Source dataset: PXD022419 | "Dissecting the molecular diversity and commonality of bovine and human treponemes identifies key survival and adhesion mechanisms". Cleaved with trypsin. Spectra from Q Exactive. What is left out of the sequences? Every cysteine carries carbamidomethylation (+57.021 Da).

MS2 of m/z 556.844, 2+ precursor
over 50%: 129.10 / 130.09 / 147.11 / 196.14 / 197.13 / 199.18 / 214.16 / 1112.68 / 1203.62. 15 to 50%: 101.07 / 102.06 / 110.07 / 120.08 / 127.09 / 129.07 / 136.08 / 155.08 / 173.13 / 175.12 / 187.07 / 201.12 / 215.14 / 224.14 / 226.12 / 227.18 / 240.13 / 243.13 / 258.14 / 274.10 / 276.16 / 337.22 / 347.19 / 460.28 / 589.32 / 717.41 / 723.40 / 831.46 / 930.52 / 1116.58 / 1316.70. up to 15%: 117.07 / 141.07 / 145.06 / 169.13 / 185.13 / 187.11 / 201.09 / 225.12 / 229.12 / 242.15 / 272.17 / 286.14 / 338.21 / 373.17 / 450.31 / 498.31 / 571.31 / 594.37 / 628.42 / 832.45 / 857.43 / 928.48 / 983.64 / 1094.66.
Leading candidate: ELIEIAIRR, probability 0.90
Modifications: none
Chemical formula: C49H89N15O14
Theoretical neutral mass: 1111.6713 Da
Explained intensity: 15%
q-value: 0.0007
Precursor neutral mass: 1111.673 Da
Ion assignments: 102.06 -> a1, 175.12 -> y1, 215.14 -> a2, 225.12 -> b2-H2O, 243.13 -> b2, 338.21 -> b3-H2O, 498.31 -> y4-NH3, 628.42 -> y5, 983.64 -> y8, 1112.68 -> prec
Probably co-isolated: QIILSGEVNKELAEK/3 at m/z 557.65, with 147.11 -> y1, 242.15 -> b2, 276.16 -> y2, 347.19 -> y3, 460.28 -> y4, 589.32 -> y5, 930.52 -> y8, 1116.58 -> y10, 1203.62 -> y11